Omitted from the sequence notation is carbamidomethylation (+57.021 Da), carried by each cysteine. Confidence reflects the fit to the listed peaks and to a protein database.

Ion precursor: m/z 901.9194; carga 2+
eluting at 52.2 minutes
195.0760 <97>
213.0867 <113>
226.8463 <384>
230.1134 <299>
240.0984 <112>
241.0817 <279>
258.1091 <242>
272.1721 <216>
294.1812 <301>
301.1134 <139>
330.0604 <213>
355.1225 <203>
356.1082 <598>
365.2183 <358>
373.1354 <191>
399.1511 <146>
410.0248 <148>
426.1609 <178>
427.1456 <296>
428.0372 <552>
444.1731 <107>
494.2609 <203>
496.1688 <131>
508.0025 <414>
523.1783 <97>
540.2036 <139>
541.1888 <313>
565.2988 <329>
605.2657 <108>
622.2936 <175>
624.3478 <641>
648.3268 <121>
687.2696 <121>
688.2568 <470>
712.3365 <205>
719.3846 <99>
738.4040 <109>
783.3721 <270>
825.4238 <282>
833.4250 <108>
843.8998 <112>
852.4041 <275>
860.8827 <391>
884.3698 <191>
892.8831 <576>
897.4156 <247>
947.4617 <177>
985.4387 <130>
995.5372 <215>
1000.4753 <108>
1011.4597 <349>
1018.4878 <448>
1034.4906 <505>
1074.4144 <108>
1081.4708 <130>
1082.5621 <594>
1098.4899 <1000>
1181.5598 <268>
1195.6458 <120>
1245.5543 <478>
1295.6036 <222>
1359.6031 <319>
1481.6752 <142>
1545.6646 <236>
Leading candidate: not identified
Observed mass: 1801.824 Da

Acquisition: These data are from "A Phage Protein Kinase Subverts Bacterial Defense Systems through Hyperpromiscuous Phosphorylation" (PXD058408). Sample: Escherichia coli. Cells were lysed in guanidinium buffer, proteins precipitated on filter plates and digested with trypsin, and phosphopeptides enriched with Fe-NTA beads. Proteins were subjected to digestion with trypsin. How were the ions fragmented? By HCD.